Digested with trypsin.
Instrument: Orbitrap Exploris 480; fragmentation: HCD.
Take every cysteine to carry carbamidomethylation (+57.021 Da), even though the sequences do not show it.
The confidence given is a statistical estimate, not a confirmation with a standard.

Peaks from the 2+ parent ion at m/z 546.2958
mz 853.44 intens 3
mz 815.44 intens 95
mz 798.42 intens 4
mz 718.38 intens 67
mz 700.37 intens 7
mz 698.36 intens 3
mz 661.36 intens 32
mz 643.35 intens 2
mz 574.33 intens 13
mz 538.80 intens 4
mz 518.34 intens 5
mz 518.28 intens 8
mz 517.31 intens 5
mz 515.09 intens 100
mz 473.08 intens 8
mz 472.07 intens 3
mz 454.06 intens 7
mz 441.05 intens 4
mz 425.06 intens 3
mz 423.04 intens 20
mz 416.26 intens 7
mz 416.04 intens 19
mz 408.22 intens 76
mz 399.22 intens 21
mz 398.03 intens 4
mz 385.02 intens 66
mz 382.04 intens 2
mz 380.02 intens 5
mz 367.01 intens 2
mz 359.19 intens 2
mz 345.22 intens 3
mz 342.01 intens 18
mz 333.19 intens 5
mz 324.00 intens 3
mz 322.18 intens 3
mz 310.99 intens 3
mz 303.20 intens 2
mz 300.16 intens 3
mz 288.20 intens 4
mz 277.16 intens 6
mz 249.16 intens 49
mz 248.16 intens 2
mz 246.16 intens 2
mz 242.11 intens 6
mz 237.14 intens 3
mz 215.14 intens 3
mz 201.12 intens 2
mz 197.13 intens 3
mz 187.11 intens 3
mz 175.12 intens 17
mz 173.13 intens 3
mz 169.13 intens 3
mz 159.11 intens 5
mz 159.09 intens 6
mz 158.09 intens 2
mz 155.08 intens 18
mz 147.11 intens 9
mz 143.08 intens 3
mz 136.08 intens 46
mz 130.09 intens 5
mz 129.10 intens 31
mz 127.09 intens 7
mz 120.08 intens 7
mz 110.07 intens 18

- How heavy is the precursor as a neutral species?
  Subtract 1.00728 from the m/z and multiply the result by 2: 1090.577 Da.

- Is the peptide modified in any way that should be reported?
  No, there is none to report.

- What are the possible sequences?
  - YIPGSGTAVAR (firm, 99%)

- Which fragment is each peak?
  {"int. PG-CO": 127.09, "Y immonium": 136.08, "int. PG": 155.08, "y1-NH3": 158.09, "y1": 175.12, "int. PGS": 242.11, "y2": 246.16, "a2": 249.16, "b2": 277.16, "y7-H2O 2+": 322.18, "y3": 345.22, "y9-H2O 2+": 399.22, "y9 2+": 408.22, "y4": 416.26, "y5": 517.31, "y6": 574.33, "y7-H2O": 643.35, "y7": 661.36, "y8-H2O": 700.37, "y8": 718.38, "y9-NH3": 798.42, "y9": 815.44}

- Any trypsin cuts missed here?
  Zero.

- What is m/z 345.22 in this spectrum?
  You are looking at y3 at m/z 345.22, which corresponds to the last 3 residues (VAR), charge 1+.

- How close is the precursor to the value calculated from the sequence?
  By calculation the m/z is 546.2958, which means an error of -0.1 ppm.